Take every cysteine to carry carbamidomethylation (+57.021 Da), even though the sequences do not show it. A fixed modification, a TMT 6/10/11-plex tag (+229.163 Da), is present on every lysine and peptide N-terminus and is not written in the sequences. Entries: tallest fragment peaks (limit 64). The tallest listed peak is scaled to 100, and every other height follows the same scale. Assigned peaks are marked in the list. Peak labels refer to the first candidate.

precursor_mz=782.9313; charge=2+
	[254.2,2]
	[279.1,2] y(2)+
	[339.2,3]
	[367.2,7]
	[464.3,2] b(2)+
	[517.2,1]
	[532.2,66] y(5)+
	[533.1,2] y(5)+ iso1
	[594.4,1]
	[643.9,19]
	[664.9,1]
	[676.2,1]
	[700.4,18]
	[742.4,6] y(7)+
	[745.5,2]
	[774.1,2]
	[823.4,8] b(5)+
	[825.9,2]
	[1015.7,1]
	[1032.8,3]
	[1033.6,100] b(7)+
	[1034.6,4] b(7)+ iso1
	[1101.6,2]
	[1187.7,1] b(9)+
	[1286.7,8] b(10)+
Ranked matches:
1. SFPDFPIPGVLF: confident
Molecular formula: C76[13C]4H114N13[15N]O18
Precursor error: -3.8 ppm
Matched intensity: 75%
Bond coverage: 5 of 11
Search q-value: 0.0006
Observed mass: 1563.848 Da

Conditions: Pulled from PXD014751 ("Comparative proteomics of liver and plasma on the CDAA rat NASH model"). The sample was obtained from Rattus norvegicus. Sample details: strain: Han Wistar (RjHan:WI); time: 12 weeks on diet; diet: CDAA and CSAA animals mixed in one TMT plex. enzyme=trypsin. Fragmentation by CID; spectra measured on Orbitrap Fusion Lumos. Expect fragment mass errors of up to 0.5 m/z.